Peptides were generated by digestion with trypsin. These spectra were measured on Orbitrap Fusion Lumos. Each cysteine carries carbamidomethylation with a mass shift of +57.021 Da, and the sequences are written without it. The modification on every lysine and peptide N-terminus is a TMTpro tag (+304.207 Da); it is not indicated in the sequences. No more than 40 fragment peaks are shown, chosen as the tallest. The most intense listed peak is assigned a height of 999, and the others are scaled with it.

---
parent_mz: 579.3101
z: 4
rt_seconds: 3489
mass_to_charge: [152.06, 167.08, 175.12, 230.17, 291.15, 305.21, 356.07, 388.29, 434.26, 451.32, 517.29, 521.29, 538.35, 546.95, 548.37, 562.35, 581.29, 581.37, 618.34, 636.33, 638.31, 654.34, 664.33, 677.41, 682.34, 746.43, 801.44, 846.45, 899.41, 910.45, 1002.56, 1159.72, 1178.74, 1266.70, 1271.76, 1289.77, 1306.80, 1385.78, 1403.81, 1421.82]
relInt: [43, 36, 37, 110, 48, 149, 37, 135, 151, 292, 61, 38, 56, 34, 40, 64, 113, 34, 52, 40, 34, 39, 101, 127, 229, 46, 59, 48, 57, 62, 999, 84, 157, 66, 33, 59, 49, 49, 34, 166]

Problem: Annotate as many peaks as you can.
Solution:
305.21	whole tag
434.26	b1
451.32	y1
517.29	b2-CH4SO
562.35	y2-H2O
581.29	b2
618.34	b3-CH4SO
654.34	a3
664.33	b3-H2O
677.41	y3
682.34	b3
746.43	y4-H3PO4
846.45	b5-CH4SO
910.45	b5
1178.74	y5-H3PO4
1306.80	y6-H3PO4
1421.82	y7-H3PO4

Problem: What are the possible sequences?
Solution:
1) EM(ox)TLDQKS(ph)PEK	99%

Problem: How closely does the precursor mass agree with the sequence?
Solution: Error in ppm: +0.2 (calculated m/z 579.3100).

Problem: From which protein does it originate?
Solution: Microtubule-associated protein 1A (Map1a, Q9QYR6), residues 1573 to 1583.

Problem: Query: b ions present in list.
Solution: b1, b2, b3 and b5.

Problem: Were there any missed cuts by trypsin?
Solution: Missed cleavage count: 1; located after K7.